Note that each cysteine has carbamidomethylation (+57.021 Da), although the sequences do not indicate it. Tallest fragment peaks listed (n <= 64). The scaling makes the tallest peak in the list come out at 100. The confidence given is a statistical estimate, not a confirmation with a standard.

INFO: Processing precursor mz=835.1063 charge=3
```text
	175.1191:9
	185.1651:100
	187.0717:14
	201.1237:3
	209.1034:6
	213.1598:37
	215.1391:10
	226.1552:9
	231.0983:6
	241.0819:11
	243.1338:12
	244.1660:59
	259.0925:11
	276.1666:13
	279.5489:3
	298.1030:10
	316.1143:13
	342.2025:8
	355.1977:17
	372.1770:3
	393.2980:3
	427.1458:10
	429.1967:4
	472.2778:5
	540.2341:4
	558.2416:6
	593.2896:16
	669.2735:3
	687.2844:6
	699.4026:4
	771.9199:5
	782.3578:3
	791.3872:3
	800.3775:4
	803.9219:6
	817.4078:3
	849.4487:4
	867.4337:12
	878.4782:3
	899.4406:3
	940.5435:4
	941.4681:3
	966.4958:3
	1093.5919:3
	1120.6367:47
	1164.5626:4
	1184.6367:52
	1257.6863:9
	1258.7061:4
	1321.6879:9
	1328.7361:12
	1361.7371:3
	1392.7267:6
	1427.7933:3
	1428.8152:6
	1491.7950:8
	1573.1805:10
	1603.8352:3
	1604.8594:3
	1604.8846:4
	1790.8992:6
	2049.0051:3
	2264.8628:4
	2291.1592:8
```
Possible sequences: {"VIEEGEELIVAHPM[Oxidation]LQVQVEPK": 0.99}
Formula: C111H183N27O36S
Calculated mass: 2502.3040 Da
Share of listed intensity explained: 73%
Bonds covered: 11 of 21
Protein: Spectrin beta chain (A0A3Q0KNV9)
Location: 1338-1359
Order not fixed by the main ion series: V1-I2, E4-L8, P13-M14, L15-Q16, V17-Q18, V19-E20, P21-K22
Fragment assignments: 185.1651 = a2; 187.0717 = internal EG; 209.1034 = internal AH; 213.1598 = b2; 215.1391 = internal IE-28; 226.1552 = y2-18; 231.0983 = internal EE-28; 241.0819 = internal EE-18; 243.1338 = internal IE; 244.1660 = y2; 259.0925 = internal EE; 298.1030 = internal EEG-18; 316.1143 = internal EEG; 342.2025 = b3; 355.1977 = y3-18; 372.1770 = internal IEE; 429.1967 = internal IEEG; 472.2778 = y4; 699.4026 = y6; 899.4406 = b8; 940.5435 = y8; 1120.6367 = y10-64; 1184.6367 = y10; 1321.6879 = y11; 1328.7361 = y12-64; 1392.7267 = y12; 1427.7933 = y13-64; 1491.7950 = y13; 1604.8846 = y14; 2291.1592 = y20

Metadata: The sample analysed here came from Schistosoma mansoni. Sample details: material: esophageal fragment; time: adult, 45 days after mouse infection. Enzyme used for proteolysis: trypsin.